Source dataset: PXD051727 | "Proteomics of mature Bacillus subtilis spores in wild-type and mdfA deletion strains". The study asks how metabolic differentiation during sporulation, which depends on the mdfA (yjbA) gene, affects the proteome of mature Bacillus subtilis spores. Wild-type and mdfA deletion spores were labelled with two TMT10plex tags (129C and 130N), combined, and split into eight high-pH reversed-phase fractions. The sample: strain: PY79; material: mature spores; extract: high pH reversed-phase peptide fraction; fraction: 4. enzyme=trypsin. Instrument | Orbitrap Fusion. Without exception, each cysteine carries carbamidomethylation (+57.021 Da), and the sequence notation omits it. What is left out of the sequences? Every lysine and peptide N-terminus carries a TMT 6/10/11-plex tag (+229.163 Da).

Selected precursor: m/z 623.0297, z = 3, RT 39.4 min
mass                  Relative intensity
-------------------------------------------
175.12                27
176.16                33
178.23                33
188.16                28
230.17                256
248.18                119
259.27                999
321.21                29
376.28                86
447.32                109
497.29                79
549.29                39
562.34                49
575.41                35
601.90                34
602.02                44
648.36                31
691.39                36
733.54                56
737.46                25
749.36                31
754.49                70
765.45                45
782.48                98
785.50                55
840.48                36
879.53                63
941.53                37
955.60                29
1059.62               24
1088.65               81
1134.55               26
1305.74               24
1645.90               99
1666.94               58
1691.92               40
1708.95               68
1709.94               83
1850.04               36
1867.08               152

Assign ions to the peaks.
m/z 376.28: y1 +K
m/z 447.32: y2 +A
m/z 562.34: y3 +N[Deamidated]
m/z 691.39: y4 +E
m/z 782.48: b5
m/z 879.53: b6 +P
m/z 1305.74: b10
m/z 765.45: b5-NH3
m/z 1059.62: b8-H2O
m/z 754.49: a5
m/z 1867.08: prec
m/z 230.17: tag ion

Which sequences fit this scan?
1. LRPGEPPTVEN[Deamidated]AK (99%)

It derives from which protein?
DNA-directed RNA polymerase subunit beta (rpoB, P37870), residues 240 to 252.

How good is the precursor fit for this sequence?
Theoretical m/z = 623.0278, thus error = +3.0 ppm.

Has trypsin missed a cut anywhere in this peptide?
Zero missed sites.

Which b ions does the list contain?
b5, b6 and b10.